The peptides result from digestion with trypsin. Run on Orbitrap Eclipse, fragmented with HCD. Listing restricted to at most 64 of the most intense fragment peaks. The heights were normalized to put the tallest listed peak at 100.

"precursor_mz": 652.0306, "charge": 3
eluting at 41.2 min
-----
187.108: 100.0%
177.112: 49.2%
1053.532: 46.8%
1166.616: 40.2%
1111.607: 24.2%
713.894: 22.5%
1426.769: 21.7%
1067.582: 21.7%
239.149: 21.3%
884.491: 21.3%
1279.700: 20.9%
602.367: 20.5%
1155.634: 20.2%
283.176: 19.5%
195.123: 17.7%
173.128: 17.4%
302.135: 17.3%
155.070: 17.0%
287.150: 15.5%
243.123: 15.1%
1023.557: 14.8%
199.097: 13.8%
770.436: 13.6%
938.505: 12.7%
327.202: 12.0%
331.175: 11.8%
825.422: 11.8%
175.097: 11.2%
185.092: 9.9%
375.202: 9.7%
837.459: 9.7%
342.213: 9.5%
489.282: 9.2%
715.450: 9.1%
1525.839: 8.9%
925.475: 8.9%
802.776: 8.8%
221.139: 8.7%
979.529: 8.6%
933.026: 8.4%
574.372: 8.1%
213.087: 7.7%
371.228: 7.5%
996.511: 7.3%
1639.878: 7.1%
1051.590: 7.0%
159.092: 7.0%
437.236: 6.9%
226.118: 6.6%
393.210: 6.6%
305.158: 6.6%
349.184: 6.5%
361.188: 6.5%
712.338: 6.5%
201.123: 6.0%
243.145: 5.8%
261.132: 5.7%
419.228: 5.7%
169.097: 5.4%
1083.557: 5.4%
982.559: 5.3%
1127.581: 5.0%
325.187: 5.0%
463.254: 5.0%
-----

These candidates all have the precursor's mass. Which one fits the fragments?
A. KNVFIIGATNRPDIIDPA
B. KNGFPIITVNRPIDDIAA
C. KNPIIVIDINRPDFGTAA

A

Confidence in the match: confident
Fragment ions: 169.097 y2-H2O, 187.108 y2, 226.118 b2-NH3, 243.145 b2, 302.135 y3, 325.187 b3-NH3, 342.213 b3, 361.188 int(NVF), 489.282 b4, 574.372 a5, 602.367 b5, 713.894 b13^2, 715.450 b6, 770.436 b14^2, 884.491 b16^2, 933.026 b17^2, 1426.769 b13